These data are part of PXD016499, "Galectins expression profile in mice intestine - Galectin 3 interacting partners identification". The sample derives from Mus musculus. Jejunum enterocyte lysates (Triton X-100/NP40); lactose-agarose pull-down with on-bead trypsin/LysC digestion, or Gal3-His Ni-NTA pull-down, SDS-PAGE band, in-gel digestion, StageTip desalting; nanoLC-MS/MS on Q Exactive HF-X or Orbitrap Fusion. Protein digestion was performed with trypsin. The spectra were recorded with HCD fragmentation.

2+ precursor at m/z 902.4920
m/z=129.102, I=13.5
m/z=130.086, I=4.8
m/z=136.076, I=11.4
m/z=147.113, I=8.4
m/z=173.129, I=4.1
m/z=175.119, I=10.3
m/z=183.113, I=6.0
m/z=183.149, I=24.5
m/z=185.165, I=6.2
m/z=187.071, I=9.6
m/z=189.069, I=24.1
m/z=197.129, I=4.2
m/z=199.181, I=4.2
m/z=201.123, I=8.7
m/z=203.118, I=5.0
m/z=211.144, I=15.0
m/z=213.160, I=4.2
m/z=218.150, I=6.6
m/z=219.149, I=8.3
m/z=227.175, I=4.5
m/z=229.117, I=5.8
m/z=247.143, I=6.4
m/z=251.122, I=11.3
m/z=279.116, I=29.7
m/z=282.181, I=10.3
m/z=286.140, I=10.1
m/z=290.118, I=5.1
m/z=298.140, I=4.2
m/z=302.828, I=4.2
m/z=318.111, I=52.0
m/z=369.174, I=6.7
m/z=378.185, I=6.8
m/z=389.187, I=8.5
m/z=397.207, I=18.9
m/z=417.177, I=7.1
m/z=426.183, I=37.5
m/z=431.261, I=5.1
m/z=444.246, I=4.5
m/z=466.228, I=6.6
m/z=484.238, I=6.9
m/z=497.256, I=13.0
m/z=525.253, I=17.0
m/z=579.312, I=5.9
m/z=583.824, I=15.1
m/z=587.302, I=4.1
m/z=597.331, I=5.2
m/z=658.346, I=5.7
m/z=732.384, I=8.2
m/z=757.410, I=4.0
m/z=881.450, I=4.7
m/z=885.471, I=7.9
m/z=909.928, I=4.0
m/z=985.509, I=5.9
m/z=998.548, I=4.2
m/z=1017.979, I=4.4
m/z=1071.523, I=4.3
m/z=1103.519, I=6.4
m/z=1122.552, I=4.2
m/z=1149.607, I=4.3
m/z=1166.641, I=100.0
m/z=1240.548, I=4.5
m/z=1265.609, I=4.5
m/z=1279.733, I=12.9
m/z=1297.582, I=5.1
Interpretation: FMFVIPALQVAHFQR
ID confidence: very high, 99%
PTMs: none; Elemental formula: C87H130N22O18S; Calculated monoisotopic mass: 1802.9654 Da; Precursor error: +2.2 ppm; Intensity explained: 43%; Bonds covered: 10 of 14; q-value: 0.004
Fragment matches:
175.119	y1
251.122	a2
279.116	b2
282.181	internal IPA
378.185	internal MFV
426.183	b3
497.256	a4
525.253	b4
583.824	y10²⁺
587.302	y4
658.346	y5
757.410	y6
885.471	y7
998.548	y8
1149.607	y10-NH3
1166.641	y10
1279.733	y11